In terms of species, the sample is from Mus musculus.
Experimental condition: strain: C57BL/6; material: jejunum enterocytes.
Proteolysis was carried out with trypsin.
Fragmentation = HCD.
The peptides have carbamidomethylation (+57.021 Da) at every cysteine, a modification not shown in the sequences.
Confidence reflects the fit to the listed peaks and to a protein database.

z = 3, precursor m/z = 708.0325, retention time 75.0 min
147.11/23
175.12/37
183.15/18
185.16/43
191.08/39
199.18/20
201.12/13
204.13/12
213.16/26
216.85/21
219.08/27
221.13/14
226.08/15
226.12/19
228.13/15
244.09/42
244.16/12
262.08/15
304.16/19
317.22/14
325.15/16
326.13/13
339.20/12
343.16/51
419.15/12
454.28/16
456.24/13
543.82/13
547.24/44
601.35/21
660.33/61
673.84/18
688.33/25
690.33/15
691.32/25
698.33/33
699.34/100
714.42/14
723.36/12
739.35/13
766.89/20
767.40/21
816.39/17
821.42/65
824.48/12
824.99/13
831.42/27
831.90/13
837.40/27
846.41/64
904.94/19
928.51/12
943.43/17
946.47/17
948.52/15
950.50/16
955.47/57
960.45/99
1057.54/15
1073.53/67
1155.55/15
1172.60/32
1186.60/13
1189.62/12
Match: unassigned
Neutral mass: 2121.076 Da